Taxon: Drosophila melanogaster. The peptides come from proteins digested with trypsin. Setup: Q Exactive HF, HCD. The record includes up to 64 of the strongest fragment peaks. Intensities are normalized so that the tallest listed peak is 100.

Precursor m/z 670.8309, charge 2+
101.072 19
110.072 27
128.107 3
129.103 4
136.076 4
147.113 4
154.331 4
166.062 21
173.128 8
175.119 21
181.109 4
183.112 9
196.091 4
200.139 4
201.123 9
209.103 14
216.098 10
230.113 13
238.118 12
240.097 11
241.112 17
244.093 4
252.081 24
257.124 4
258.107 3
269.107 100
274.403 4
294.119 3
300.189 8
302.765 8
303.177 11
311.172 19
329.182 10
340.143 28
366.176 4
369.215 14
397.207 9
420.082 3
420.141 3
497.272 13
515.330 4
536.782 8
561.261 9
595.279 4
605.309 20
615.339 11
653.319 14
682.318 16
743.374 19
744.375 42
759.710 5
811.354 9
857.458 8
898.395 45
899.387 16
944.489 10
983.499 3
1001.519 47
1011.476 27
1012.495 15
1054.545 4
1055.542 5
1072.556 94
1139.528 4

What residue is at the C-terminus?
It is arginine (R).

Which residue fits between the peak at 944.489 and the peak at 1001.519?
Measured gap 57.030 versus residue mass 57.021: a match to glycine (G).

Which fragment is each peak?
[(175.119, "y1"), (615.339, "y5"), (744.375, "y6"), (857.458, "y7"), (944.489, "y8"), (1001.519, "y9"), (1072.556, "y10"), (536.782, "y10(2+)"), (605.309, "y11(2+)"), (269.107, "b2"), (340.143, "b3"), (983.499, "y9-H2O"), (1054.545, "y10-H2O"), (1055.542, "y10-NH3"), (241.112, "a2"), (173.128, "int. SI-CO"), (181.109, "int. HA-CO"), (183.112, "int. SI-H2O"), (201.123, "int. SI"), (209.103, "int. HA"), (216.098, "int. AGS"), (329.182, "int. AGSI"), (110.072, "imm(H)")]

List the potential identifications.
MHAGSIEHFGVR, near certain, 99%

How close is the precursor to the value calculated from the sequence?
The calculated value is m/z 670.8300, and the resulting error is +1.3 ppm.